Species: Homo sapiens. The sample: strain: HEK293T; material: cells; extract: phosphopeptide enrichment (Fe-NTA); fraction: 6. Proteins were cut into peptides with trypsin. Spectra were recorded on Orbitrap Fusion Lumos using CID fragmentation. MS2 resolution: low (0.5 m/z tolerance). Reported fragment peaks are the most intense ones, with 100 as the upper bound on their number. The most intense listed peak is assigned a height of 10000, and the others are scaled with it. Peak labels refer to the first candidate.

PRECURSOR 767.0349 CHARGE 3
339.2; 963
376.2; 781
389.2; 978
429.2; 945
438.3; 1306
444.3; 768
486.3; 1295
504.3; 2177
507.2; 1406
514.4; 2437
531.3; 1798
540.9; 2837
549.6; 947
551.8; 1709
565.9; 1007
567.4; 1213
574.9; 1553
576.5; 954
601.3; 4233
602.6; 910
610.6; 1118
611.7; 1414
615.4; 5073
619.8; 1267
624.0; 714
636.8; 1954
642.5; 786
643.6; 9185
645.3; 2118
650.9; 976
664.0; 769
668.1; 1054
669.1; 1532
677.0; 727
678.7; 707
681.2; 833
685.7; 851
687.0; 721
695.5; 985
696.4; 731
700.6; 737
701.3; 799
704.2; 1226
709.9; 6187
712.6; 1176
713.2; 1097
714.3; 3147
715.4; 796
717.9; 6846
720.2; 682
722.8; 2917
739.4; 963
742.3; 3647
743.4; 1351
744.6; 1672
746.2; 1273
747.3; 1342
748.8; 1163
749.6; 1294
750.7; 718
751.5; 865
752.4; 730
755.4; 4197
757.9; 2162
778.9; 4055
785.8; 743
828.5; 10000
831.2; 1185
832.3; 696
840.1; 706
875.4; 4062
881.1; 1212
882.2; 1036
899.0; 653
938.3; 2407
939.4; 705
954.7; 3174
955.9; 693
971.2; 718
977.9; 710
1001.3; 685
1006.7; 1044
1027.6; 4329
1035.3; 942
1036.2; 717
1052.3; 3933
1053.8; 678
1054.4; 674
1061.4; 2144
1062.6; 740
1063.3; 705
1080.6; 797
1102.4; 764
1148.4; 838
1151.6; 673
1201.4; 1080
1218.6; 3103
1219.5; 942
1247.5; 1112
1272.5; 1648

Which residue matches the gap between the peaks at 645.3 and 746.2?
For a gap of 100.9, the match is threonine (T), with residue mass 101.0.

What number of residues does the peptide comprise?
Peptide length = 18 residues.

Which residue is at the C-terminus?
R, arginine.

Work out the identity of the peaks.
389.2 is y3, 504.3 is y4, 714.3 is y6, 938.3 is y8, 1052.3 is y9, 1151.6 is y10, 576.5 is y10²⁺, 619.8 is y11²⁺, 713.2 is y12²⁺, 971.2 is y17²⁺, 645.3 is b4, 746.2 is b5, 875.4 is b6, 1061.4 is b7, 1148.4 is b8, 1247.5 is b9, 681.2 is b10²⁺, 709.9 is b11²⁺, 1035.3 is y9-NH3, 664.0 is y12-H3PO4²⁺, 778.9 is y14-H3PO4²⁺, 615.4 is b9-H2O²⁺, 715.4 is y6 M+1, 939.4 is y8 M+1, 1036.2 is y9-NH3 M+1, 1062.6 is b7 M+1

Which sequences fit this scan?
* [+229.1629]-QMGVTEWSVNGS[+79.9663]PIDTLR - very strong

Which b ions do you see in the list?
b4, b5, b6, b7, b8, b9, b10 and b11.

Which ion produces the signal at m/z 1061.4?
Peak at m/z 1061.4, assigned b7: the first 7 residues (QMGVTEW), charge 1+.